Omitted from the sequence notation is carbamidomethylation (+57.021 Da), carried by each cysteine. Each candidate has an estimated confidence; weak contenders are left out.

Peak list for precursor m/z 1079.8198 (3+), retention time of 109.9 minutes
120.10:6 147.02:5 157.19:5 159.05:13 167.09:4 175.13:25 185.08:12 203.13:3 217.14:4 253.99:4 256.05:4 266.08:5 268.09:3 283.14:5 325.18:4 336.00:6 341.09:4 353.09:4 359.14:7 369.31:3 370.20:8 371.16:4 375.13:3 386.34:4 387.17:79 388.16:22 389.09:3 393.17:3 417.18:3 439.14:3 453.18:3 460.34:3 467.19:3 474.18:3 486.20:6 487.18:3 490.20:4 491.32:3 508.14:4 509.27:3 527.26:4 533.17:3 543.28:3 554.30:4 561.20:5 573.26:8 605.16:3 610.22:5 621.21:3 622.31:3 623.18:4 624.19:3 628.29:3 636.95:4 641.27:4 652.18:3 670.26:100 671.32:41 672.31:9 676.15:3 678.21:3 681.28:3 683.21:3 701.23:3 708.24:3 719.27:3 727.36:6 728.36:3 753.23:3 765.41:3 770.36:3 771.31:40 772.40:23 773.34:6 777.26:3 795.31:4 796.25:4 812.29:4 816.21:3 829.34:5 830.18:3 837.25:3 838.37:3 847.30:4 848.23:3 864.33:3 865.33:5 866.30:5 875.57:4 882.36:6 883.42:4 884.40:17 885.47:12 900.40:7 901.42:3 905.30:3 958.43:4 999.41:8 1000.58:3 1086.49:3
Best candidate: SSPSPANSTAGTIDSDGWDTGFSDITPSVPDR
Match confidence: almost certain, 99%
Molecular formula: C136H205N37O55; Monoisotopic mass: 3236.4382 Da; Share of listed intensity explained: 65%; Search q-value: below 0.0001; Species: Mus musculus; Observed mass: 3236.438 Da; Order not fixed by the main ion series: S1-S4, P5-A6, S8-T9, G11-F22, P30-D31
Explained peaks:
ion	m/z
y6	670.26
y3	387.17
y6 isotope	671.32
y7	771.31
y1	175.13
y7 isotope	772.40
y3 isotope	388.16
y8	884.40
immonium W	159.05
y3-H2O²⁺	185.08
y8 isotope	885.47
y3-NH3	370.20
y9	999.41
y5	573.26
b4	359.14
b10	900.40
immonium F	120.10
b10-H2O	882.36
y4	486.20
b9	829.34
a2	147.02
b7	641.27
b6	527.26
b9-NH3	812.29
b4-H2O	341.09
y9 isotope	1000.58
y10	1086.49
b9 isotope	830.18
b10 isotope	901.42

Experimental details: Organism of origin: Mus musculus. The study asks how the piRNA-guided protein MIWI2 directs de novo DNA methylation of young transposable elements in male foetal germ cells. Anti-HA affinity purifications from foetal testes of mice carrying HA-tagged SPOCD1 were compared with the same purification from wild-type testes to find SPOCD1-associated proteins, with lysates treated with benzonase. Conditions of this sample: material: foetal testis; time: embryonic day 16.5; genotype: Spocd1 HA-tagged (Spocd1HA/+); treatment: benzonase; extract: anti-HA immunoprecipitation. For digestion, trypsin was used. Tandem mass spectra were obtained on Orbitrap Fusion Lumos by means of HCD fragmentation. Fragment tolerance: 0.5 m/z.